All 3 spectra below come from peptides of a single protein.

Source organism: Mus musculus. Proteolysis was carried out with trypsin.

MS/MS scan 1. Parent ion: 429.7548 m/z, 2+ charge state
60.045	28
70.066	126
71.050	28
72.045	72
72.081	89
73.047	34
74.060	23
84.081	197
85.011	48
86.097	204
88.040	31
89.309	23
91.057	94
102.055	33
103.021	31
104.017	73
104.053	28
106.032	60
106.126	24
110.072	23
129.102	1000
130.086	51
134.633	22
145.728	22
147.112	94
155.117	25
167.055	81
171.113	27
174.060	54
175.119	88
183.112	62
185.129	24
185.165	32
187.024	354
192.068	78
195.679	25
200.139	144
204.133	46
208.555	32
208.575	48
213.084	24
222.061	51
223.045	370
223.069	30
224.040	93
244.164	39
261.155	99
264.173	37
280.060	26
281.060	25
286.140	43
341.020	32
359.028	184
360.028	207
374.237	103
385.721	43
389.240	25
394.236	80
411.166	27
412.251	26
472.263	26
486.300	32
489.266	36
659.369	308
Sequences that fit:
* AKGLDLGGK (0.99)
Annotation:
60.045	28 = n/a
70.066	126 = n/a
71.050	28 = n/a
72.045	72 = n/a
72.081	89 = n/a
73.047	34 = n/a
74.060	23 = n/a
84.081	197 = Imm-K-NH3
85.011	48 = n/a
86.097	204 = Imm-L/I
88.040	31 = Imm-D
89.309	23 = n/a
91.057	94 = n/a
102.055	33 = n/a
103.021	31 = n/a
104.017	73 = n/a
104.053	28 = n/a
106.032	60 = n/a
106.126	24 = n/a
110.072	23 = n/a
129.102	1000 = y1-H2O
130.086	51 = y1-NH3
134.633	22 = n/a
145.728	22 = n/a
147.112	94 = y1
155.117	25 = n/a
167.055	81 = n/a
171.113	27 = n/a
174.060	54 = n/a
175.119	88 = n/a
183.112	62 = b2-NH3
185.129	24 = n/a
185.165	32 = n/a
187.024	354 = n/a
192.068	78 = n/a
195.679	25 = n/a
200.139	144 = b2
204.133	46 = y2
208.555	32 = n/a
208.575	48 = n/a
213.084	24 = n/a
222.061	51 = n/a
223.045	370 = n/a
223.069	30 = n/a
224.040	93 = n/a
244.164	39 = n/a
261.155	99 = y3
264.173	37 = n/a
280.060	26 = n/a
281.060	25 = n/a
286.140	43 = internal-GLD
341.020	32 = n/a
359.028	184 = n/a
360.028	207 = n/a
374.237	103 = y4
385.721	43 = y8-NH3²⁺
389.240	25 = n/a
394.236	80 = y8²⁺
411.166	27 = n/a
412.251	26 = n/a
472.263	26 = n/a
486.300	32 = n/a
489.266	36 = y5
659.369	308 = y7

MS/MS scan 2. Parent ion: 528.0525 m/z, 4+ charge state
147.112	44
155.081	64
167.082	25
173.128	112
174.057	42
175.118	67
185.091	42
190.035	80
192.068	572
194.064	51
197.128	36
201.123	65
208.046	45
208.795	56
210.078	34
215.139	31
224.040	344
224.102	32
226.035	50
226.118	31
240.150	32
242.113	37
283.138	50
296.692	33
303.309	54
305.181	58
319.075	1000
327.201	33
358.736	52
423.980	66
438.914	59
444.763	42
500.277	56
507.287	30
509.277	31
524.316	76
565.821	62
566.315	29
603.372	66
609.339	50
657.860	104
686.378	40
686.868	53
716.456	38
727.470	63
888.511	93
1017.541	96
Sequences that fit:
* LKGPQITGPSLEGDLGLKGTK (0.99)
Annotation:
147.112	44 = y1
155.081	64 = n/a
167.082	25 = n/a
173.128	112 = n/a
174.057	42 = n/a
175.118	67 = n/a
185.091	42 = n/a
190.035	80 = n/a
192.068	572 = n/a
194.064	51 = n/a
197.128	36 = n/a
201.123	65 = n/a
208.046	45 = n/a
208.795	56 = n/a
210.078	34 = n/a
215.139	31 = n/a
224.040	344 = n/a
224.102	32 = internal-GPS-H2O
226.035	50 = n/a
226.118	31 = n/a
240.150	32 = n/a
242.113	37 = internal-GPS
283.138	50 = internal-GPQ
296.692	33 = n/a
303.309	54 = n/a
305.181	58 = y3
319.075	1000 = n/a
327.201	33 = n/a
358.736	52 = y7²⁺
423.980	66 = n/a
438.914	59 = y13³⁺
444.763	42 = y9²⁺
500.277	56 = y10-H2O²⁺
507.287	30 = b5-NH3
509.277	31 = y10²⁺
524.316	76 = b5
565.821	62 = y11²⁺
566.315	29 = n/a
603.372	66 = y6
609.339	50 = y12²⁺
657.860	104 = y13²⁺
686.378	40 = y14²⁺
686.868	53 = n/a
716.456	38 = y7
727.470	63 = n/a
888.511	93 = y9
1017.541	96 = y10

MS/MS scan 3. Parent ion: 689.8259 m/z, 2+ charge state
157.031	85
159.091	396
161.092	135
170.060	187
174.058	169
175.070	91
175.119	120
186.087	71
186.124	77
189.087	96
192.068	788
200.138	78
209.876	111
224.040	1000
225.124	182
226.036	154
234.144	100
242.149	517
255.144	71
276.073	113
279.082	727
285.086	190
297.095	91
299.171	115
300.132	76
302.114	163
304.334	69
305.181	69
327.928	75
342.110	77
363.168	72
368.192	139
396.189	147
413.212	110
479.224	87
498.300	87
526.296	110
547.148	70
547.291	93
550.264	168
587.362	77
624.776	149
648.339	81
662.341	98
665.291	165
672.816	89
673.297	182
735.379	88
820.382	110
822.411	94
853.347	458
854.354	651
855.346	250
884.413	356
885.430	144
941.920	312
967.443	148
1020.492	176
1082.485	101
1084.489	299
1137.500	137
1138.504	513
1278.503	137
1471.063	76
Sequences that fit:
* LQGNIGMDAC(pam)ASK (0.99)
Annotation:
157.031	85 = n/a
159.091	396 = n/a
161.092	135 = n/a
170.060	187 = n/a
174.058	169 = n/a
175.070	91 = n/a
175.119	120 = n/a
186.087	71 = n/a
186.124	77 = n/a
189.087	96 = n/a
192.068	788 = n/a
200.138	78 = n/a
209.876	111 = n/a
224.040	1000 = n/a
225.124	182 = b2-NH3
226.036	154 = n/a
234.144	100 = y2
242.149	517 = b2
255.144	71 = n/a
276.073	113 = n/a
279.082	727 = n/a
285.086	190 = n/a
297.095	91 = n/a
299.171	115 = b3
300.132	76 = internal-QGN
302.114	163 = n/a
304.334	69 = n/a
305.181	69 = y3
327.928	75 = n/a
342.110	77 = n/a
363.168	72 = n/a
368.192	139 = n/a
396.189	147 = b4-NH3
413.212	110 = b4
479.224	87 = y4
498.300	87 = a5
526.296	110 = b5
547.148	70 = n/a
547.291	93 = n/a
550.264	168 = y5
587.362	77 = n/a
624.776	149 = y12-NH3²⁺
648.339	81 = n/a
662.341	98 = n/a
665.291	165 = y6
672.816	89 = n/a
673.297	182 = n/a
735.379	88 = n/a
820.382	110 = n/a
822.411	94 = n/a
853.347	458 = y8
854.354	651 = n/a
855.346	250 = n/a
884.413	356 = n/a
885.430	144 = n/a
941.920	312 = n/a
967.443	148 = n/a
1020.492	176 = n/a
1082.485	101 = n/a
1084.489	299 = n/a
1137.500	137 = y11
1138.504	513 = n/a
1278.503	137 = n/a
1471.063	76 = n/a

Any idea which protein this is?
AHNAK nucleoprotein (Ahnak, E9Q616).